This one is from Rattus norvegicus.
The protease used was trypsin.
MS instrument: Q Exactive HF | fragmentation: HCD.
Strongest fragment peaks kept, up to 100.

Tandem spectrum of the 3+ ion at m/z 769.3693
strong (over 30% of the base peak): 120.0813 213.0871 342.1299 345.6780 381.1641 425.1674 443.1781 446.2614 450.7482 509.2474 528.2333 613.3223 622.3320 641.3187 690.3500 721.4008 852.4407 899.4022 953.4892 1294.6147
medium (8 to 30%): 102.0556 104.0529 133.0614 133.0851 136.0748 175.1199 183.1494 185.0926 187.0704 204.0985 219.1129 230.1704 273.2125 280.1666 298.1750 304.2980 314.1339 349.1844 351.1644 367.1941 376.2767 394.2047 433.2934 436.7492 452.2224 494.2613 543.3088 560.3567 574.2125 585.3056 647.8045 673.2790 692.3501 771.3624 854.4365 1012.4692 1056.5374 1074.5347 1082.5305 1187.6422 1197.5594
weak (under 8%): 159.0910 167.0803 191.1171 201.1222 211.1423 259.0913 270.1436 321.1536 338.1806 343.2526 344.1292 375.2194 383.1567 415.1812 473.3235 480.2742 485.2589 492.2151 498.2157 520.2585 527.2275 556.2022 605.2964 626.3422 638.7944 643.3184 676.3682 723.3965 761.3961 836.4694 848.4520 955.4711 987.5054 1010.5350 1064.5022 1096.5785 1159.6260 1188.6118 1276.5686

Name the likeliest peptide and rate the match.
1. (tmt)-C(triox)FIEEIPDETMVIGNYR (confidence 90%)

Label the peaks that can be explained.
102.0556 [imm. E], 104.0529 [imm. M], 120.0813 [imm. F], 136.0748 [imm. Y], 175.1199 [y(1)], 183.1494 [int. IP-CO], 185.0926 [int. PD-CO], 211.1423 [int. IP], 213.0871 [int. PD], 230.1704 [whole tag], 259.0913 [int. EE], 321.1536 [y(2)-NH3], 338.1806 [y(2)], 342.1299 [int. PDE], 381.1641 [b(1)], 443.1781 [int. PDET], 452.2224 [y(3)], 485.2589 [int. IEEI], 509.2474 [y(4)], 528.2333 [b(2)], 613.3223 [a(3)], 622.3320 [y(5)], 641.3187 [b(3)], 647.8045 [y(11)(2+)], 721.4008 [y(6)], 852.4407 [y(7)], 899.4022 [b(5)], 953.4892 [y(8)], 1082.5305 [y(9)], 1197.5594 [y(10)], 1294.6147 [y(11)]

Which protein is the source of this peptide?
Transmembrane emp24 domain-containing protein 9 (Tmed9, Q5I0E7), residues 49 to 65; the same sequence is also encoded elsewhere (other genes: 1).

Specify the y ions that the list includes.
y1, y2, y3, y4, y5, y6, y7, y8, y9, y10 and y11.

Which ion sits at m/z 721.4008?
The annotation at m/z 721.4008 is y(6), which stands for the last 6 residues (VIGNYR), charge 1+.